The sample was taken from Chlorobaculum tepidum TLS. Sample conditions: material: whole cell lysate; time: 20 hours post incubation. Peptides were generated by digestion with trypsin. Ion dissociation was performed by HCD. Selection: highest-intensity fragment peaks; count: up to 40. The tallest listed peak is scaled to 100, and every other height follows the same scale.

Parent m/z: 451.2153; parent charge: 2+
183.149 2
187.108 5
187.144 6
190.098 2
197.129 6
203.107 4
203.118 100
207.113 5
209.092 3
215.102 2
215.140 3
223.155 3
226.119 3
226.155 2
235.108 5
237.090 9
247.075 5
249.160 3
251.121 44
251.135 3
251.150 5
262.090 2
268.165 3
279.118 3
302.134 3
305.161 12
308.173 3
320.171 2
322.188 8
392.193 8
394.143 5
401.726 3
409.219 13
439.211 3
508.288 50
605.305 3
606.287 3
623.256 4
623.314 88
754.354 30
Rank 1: FMDVSFR
Confidence: 0.99
Mods: none; Theoretical neutral mass: 900.4164 Da; Intensity explained: 63%; Protein match: Oxaloacetate decarboxylase, alpha subunit (oadA, Q8KE56); Organism: Chlorobaculum tepidum; Precursor neutral mass: 900.416 Da; Order taken from the database: F6-R7
Annotation:
187.108 → int VS
207.113 → int SF-CO
215.102 → int DV
235.108 → int SF
247.075 → int MD
251.121 → a2
279.118 → b2
302.134 → int DVS
305.161 → y2-NH3
322.188 → y2
392.193 → y3-NH3
394.143 → b3
409.219 → y3
508.288 → y4
605.305 → y5-H2O
606.287 → y5-NH3
623.314 → y5
754.354 → y6